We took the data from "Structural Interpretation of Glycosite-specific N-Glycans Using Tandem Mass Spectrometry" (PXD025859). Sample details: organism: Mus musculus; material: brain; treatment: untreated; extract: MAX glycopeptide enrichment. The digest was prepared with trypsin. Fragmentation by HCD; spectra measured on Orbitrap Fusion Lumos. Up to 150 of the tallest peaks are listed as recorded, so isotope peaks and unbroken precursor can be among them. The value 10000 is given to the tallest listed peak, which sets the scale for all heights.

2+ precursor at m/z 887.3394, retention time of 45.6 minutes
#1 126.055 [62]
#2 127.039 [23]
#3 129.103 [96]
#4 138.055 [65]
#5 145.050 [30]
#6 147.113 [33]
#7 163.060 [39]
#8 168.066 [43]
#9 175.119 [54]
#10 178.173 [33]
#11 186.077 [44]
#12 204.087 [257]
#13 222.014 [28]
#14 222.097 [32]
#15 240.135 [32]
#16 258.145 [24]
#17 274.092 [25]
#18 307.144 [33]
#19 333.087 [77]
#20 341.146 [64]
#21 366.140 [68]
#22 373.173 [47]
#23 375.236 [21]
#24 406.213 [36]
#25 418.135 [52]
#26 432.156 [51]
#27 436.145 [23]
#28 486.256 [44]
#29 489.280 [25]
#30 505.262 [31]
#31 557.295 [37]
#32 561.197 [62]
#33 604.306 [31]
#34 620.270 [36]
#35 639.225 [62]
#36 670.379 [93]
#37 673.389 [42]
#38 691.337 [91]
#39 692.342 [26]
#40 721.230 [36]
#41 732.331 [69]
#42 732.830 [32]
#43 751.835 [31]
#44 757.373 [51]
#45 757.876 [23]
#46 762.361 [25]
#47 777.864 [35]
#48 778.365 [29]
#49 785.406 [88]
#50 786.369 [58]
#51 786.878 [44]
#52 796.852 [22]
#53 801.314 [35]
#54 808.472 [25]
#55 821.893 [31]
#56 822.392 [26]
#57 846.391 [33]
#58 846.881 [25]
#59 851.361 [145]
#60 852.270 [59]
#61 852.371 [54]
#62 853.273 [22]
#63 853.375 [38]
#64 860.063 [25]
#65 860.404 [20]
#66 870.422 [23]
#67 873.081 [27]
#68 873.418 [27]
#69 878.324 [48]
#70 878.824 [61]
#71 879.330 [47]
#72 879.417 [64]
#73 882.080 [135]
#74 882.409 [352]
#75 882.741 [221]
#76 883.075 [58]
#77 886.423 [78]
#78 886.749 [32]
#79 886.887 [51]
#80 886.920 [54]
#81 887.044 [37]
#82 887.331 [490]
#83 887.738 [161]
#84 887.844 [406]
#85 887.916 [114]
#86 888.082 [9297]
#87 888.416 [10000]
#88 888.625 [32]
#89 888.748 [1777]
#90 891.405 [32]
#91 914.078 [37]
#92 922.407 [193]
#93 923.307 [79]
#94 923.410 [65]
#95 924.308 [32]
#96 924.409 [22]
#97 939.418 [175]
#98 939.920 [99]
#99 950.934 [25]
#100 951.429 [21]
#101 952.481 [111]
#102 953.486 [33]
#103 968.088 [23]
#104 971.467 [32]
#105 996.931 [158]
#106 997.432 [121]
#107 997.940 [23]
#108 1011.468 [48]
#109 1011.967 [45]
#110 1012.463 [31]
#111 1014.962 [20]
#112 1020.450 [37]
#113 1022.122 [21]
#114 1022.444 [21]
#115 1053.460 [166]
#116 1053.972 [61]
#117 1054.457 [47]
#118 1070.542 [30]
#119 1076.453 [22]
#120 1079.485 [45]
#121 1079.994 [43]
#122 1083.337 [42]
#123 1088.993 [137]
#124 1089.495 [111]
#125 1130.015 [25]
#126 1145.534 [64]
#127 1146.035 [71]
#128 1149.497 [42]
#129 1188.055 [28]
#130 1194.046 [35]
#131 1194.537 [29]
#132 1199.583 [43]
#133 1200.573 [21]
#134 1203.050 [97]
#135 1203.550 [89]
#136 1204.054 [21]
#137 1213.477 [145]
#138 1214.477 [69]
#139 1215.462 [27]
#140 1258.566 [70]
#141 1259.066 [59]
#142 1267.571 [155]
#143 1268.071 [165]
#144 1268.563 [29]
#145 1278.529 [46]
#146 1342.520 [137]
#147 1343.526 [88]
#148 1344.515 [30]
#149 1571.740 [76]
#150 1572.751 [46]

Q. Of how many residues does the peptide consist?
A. A total of 15 residues.

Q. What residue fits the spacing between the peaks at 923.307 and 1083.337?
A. A difference of 160.030 is observed; it matches cysteine (C) with carbamidomethylation, residue mass 160.031.

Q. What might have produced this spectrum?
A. {"GDC(cam)VEC(cam)MAC(cam)SDNTVR": "firm"}

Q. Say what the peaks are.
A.
y8+: 922.407
y10+: 1213.477
y11+: 1342.520
y6+: 691.337
y11+ 13C: 1343.526
b8+: 923.307
b3+: 333.087
y10+ 13C: 1214.477
y8+ 13C: 923.410
b5+: 561.197
p-NH3++: 878.824
b7+: 852.270
y1+: 175.119
b4+: 432.156
p-NH3++ 13C: 879.330
b9+: 1083.337
b6+: 721.230
y13++: 801.314
b8+ 13C: 924.308
y5+: 604.306
y6+ 13C: 692.342
y4+: 489.280
y8+ 13C2: 924.409
b7+ 13C: 853.273
y3+: 375.236

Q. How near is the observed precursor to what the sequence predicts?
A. That is an error of +3.2 ppm, since the calculated m/z is 887.3366.

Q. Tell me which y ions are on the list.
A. y1, y3, y4, y5, y6, y8, y10, y11 and y13.